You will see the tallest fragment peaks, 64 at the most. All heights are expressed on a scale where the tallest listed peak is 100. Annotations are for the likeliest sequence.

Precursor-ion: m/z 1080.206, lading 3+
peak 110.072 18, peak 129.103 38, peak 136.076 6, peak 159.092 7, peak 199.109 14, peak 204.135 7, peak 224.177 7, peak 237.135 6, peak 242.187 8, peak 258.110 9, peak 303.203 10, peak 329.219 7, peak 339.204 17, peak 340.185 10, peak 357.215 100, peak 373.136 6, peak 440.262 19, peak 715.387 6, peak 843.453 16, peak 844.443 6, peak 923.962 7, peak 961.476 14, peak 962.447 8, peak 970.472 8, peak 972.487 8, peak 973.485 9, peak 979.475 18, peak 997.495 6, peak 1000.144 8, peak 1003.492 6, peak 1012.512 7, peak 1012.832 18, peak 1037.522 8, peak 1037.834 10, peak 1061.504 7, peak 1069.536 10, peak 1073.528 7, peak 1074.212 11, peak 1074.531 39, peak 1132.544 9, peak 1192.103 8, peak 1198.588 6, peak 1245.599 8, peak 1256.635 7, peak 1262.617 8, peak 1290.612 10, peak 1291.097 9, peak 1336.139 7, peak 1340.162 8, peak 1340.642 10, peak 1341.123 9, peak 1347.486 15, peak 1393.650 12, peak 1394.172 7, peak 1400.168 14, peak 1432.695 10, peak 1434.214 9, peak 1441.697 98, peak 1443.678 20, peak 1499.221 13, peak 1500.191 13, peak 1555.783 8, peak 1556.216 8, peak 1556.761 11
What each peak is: 204.14 y2 +GK, 303.20 y3 +V, 440.26 y4 +H, 715.39 y6 +FQ, 843.45 y8 +GA, 972.49 y9 +E, 1245.60 y11 +SW, 970.47 y16²⁺, 1192.10 y20²⁺, 1256.64 y21²⁺ +E, 1441.70 y25²⁺, 1499.22 y26²⁺ +D, 242.19 b2 +KL, 357.22 b3 +D, 923.96 b16²⁺, 997.50 b17²⁺ +F, 1198.59 b20²⁺ +SWE, 1262.62 b22²⁺ +GA, 1336.14 b23²⁺ +F, 1400.17 b24²⁺ +Q, 129.10 y1-H2O, 961.48 y16-H2O²⁺, 1432.70 y25-H2O²⁺, 224.18 b2-H2O, 339.20 b3-H2O, 340.19 b3-NH3, 329.22 a3, 1074.21 p-H2O³⁺, 1074.53 p-NH3³⁺, 237.14 int(HV), 258.11 int(EGA), 110.07 immonium H, 136.08 immonium Y, 159.09 immonium W, 973.49 y9+i
Candidates:
- KLDPGSEETQTLVREYFSWEGAFQHVGK	0.99
Formula: C146H216N38O46
Calculated monoisotopic mass: 3237.5731 Da
Bond coverage: 14 of 27
Observed mass: 3237.596 Da

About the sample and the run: Organism: Homo sapiens. The digest was prepared with trypsin. Fragmentation was done with HCD.